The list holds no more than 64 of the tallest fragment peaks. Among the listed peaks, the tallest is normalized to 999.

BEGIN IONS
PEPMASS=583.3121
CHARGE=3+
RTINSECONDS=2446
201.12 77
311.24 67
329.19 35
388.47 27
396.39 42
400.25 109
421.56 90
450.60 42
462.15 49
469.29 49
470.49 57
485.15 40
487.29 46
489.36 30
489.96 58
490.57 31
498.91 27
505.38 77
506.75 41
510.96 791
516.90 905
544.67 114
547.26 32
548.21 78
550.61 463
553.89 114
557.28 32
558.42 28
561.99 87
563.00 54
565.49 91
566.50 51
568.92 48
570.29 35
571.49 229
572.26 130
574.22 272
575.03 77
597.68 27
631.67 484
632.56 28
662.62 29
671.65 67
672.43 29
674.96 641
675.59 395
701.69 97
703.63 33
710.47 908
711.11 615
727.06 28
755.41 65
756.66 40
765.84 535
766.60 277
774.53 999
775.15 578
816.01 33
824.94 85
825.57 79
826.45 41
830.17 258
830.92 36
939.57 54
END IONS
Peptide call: VTQASPADYEKAVVAAK [0.99]
Modified residues: none | Precursor error: -0.4 ppm | Bond coverage: 8 of 16 | Precursor neutral mass: 1746.914 Da | Order not fixed by the main ion series: P6-A7, Y9-A15, A16-K17
Matched peaks: y15^2 (774.53) | y14^2 (710.47) | y15^3 (516.90) | y13^2 (674.96) | b15^2 (765.84) | y12^2 or b12^2 (631.67) | y16^3 (550.61) | y11-18^2 or y11-17^2 (574.22) | b4 (400.25) | y14-18^2 or y14-17^2 (701.69) | y12^3 (421.56) | y16^2 (824.94) | b3-18 (311.24) | y9^2 (489.96) | b3 (329.19) | y10^2 (547.26)

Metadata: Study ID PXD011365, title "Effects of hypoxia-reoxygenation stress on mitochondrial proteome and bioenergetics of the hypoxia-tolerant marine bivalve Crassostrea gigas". The sample analysed here came from Magallana gigas. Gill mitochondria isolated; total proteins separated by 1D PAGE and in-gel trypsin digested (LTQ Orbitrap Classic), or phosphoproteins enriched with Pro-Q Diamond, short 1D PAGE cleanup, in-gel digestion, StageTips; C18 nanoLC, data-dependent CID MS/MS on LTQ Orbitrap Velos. The protein sample was treated with trypsin for digestion. Fragmentation was done with CID. MS2 resolution: low (0.5 m/z tolerance).